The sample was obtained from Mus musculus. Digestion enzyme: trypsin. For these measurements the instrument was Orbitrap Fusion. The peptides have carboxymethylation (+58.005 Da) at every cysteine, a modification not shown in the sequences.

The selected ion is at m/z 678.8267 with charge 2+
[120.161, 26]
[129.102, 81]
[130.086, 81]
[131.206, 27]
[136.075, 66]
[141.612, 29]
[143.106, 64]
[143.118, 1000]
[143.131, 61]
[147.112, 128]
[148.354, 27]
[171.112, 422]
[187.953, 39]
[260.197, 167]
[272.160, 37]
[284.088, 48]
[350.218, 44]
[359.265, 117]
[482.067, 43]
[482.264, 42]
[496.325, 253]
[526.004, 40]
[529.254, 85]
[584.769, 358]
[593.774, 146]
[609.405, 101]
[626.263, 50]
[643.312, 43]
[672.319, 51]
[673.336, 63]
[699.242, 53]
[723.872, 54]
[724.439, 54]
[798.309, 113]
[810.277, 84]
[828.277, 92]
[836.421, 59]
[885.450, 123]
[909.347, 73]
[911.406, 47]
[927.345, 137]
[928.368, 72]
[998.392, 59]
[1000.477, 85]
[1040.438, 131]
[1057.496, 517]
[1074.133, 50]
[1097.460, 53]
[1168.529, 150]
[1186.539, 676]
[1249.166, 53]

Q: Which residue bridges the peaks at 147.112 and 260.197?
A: Gap 113.085: leucine or isoleucine (L/I), residue mass 113.084.

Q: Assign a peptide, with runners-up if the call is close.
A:
  AVEGDCDIHVLK, 99%

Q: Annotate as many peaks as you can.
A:
y1	147.112
y2	260.197
y3	359.265
y4	496.325
y5	609.405
y6	724.439
y7	885.450
y8	1000.477
y9	1057.496
y9^2	529.254
y10	1186.539
y10^2	593.774
y11^2	643.312
b2	171.112
b9	998.392
b10	1097.460
y1-18	129.102
y1-17	130.086
y10-18	1168.529
y10-18^2	584.769
a2	143.118
a3	272.160
int IHV	350.218